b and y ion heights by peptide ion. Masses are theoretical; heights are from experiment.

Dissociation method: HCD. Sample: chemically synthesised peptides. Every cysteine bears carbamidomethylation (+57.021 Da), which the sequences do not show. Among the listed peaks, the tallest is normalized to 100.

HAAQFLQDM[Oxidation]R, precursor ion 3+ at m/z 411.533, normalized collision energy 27
Peak: 175.119 / 9 y1
Peak: 204.603 / 3 b4++
Peak: 209.103 / 13 b2
Peak: 278.137 / 2 b5++
Peak: 280.140 / 8 b3
Peak: 283.124 / 2 y4++
Peak: 322.154 / 25 y2
Peak: 339.666 / 2 y5++
Peak: 408.199 / 77 b4
Peak: 437.181 / 23 y3
Peak: 555.267 / 100 b5
Peak: 565.240 / 76 y4
Peak: 668.352 / 7 b6
Peak: 678.324 / 10 y5

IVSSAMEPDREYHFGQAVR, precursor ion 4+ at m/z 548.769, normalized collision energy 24
Peak: 213.160 / 12 b2
Peak: 407.720 / 1 y7++
Peak: 489.251 / 3 y8++
Peak: 530.305 / 2 y5
Peak: 578.939 / 2 y14+++
Peak: 602.618 / 4 y15+++
Peak: 631.628 / 7 y16+++
Peak: 631.823 / 1 y10++
Peak: 660.639 / 100 y17+++
Peak: 677.373 / 3 y6
Peak: 693.662 / 13 y18+++
Peak: 737.863 / 5 y12++
Peak: 802.384 / 2 y13++
Peak: 867.904 / 2 y14++
Peak: 903.423 / 2 y15++

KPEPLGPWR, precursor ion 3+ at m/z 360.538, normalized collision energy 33
Peak: 175.119 / 74 y1
Peak: 226.155 / 34 b2
Peak: 229.629 / 49 y3++
Peak: 258.140 / 4 y4++
Peak: 283.171 / 8 b5++
Peak: 355.198 / 69 b3
Peak: 361.198 / 93 y2
Peak: 452.250 / 80 b4
Peak: 453.248 / 17 b8++
Peak: 458.251 / 57 y3
Peak: 515.273 / 100 y4
Peak: 565.334 / 5 b5
Peak: 622.356 / 5 b6
Peak: 628.357 / 5 y5

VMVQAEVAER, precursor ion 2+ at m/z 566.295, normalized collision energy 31
Peak: 175.119 / 26 y1
Peak: 231.116 / 91 b2
Peak: 304.162 / 6 y2
Peak: 330.185 / 14 b3
Peak: 375.199 / 18 y3
Peak: 401.706 / 5 y7++
Peak: 451.241 / 18 y8++
Peak: 474.267 / 19 y4
Peak: 516.761 / 2 y9++
Peak: 529.280 / 3 b5
Peak: 603.310 / 36 y5
Peak: 658.323 / 3 b6
Peak: 674.347 / 100 y6
Peak: 757.391 / 3 b7
Peak: 802.405 / 87 y7
Peak: 901.474 / 90 y8
Peak: 1032.514 / 11 y9

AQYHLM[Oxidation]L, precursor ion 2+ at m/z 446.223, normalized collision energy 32
Peak: 132.102 / 56 y1
Peak: 200.103 / 94 b2
Peak: 279.137 / 39 y2
Peak: 307.158 / 7 b5++
Peak: 392.221 / 47 y3
Peak: 500.225 / 34 b4
Peak: 529.280 / 45 y4
Peak: 613.309 / 31 b5
Peak: 692.344 / 100 y5
Peak: 760.345 / 20 b6
Peak: 820.402 / 15 y6

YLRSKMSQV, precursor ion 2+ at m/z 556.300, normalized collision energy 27
Peak: 246.145 / 31 y2
Peak: 277.155 / 11 b2
Peak: 333.177 / 37 y3
Peak: 433.256 / 24 b3
Peak: 433.731 / 19 b7++
Peak: 464.217 / 8 y4
Peak: 474.768 / 11 y8++
Peak: 497.761 / 97 b8++
Peak: 520.288 / 6 b4
Peak: 592.312 / 5 y5
Peak: 648.383 / 39 b5
Peak: 679.344 / 8 y6
Peak: 779.423 / 100 b6
Peak: 835.445 / 18 y7
Peak: 866.455 / 58 b7
Peak: 948.530 / 6 y8

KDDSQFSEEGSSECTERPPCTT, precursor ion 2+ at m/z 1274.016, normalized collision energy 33
Peak: 244.129 / 7 b2
Peak: 359.156 / 34 b3
Peak: 446.188 / 9 b4
Peak: 478.197 / 13 y4
Peak: 574.247 / 19 b5
Peak: 575.249 / 100 y5
Peak: 721.315 / 26 b6
Peak: 731.350 / 37 y6
Peak: 808.347 / 17 b7
Peak: 860.393 / 13 y7
Peak: 937.390 / 16 b8
Peak: 961.441 / 12 y8
Peak: 986.895 / 11 b17++
Peak: 1066.432 / 15 b9
Peak: 1121.471 / 21 y9
Peak: 1337.546 / 15 y11
Peak: 1424.578 / 11 y12
Peak: 1481.599 / 11 y13

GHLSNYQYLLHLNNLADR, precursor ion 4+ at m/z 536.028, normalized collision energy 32
Peak: 175.119 / 36 y1
Peak: 181.095 / 6 y3++
Peak: 195.088 / 32 b2
Peak: 290.146 / 8 y2
Peak: 308.172 / 27 b3
Peak: 336.659 / 15 b6++
Peak: 361.183 / 58 y3
Peak: 395.204 / 12 b4
Peak: 400.688 / 2 b7++
Peak: 474.267 / 9 y4
Peak: 476.752 / 78 y8++
Peak: 482.220 / 3 b8++
Peak: 509.247 / 65 b5
Peak: 533.294 / 49 y9++
Peak: 588.310 / 14 y5
Peak: 589.836 / 33 y10++
Peak: 671.367 / 100 y11++
Peak: 672.310 / 34 b6
Peak: 702.353 / 41 y6
Peak: 735.397 / 9 y12++
Peak: 777.397 / 7 b13++
Peak: 800.369 / 17 b7
Peak: 815.437 / 52 y7
Peak: 834.418 / 7 b14++
Peak: 952.496 / 32 y8
Peak: 963.432 / 3 b8
Peak: 1065.580 / 10 y9
Peak: 1076.516 / 2 b9

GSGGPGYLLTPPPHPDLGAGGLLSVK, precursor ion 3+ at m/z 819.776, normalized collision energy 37
Peak: 145.061 / 3 b2
Peak: 147.113 / 31 y1
Peak: 202.082 / 3 b3
Peak: 246.181 / 19 y2
Peak: 259.104 / 11 b4
Peak: 333.213 / 32 y3
Peak: 356.156 / 4 b5
Peak: 413.178 / 6 b6
Peak: 446.297 / 12 y4
Peak: 559.381 / 3 y5
Peak: 563.827 / 9 y12++
Peak: 576.241 / 8 b7
Peak: 616.403 / 4 y6
Peak: 632.356 / 19 y13++
Peak: 673.424 / 10 y7
Peak: 680.883 / 14 y14++
Peak: 689.325 / 6 b8
Peak: 729.409 / 100 y15++
Peak: 744.461 / 5 y8
Peak: 772.381 / 4 b16++
Peak: 777.936 / 83 y16++
Peak: 801.483 / 15 y9
Peak: 828.459 / 12 y17++
Peak: 903.457 / 1 b10
Peak: 914.567 / 20 y10
Peak: 941.543 / 3 y19++
Peak: 1000.510 / 2 b11
Peak: 1029.594 / 10 y11
Peak: 1097.563 / 5 b12
Peak: 1126.647 / 77 y12
Peak: 1194.615 / 6 b13
Peak: 1263.706 / 10 y13
Peak: 1360.758 / 22 y14
Peak: 1457.811 / 19 y15
Peak: 1554.864 / 8 y16
Peak: 1655.911 / 1 y17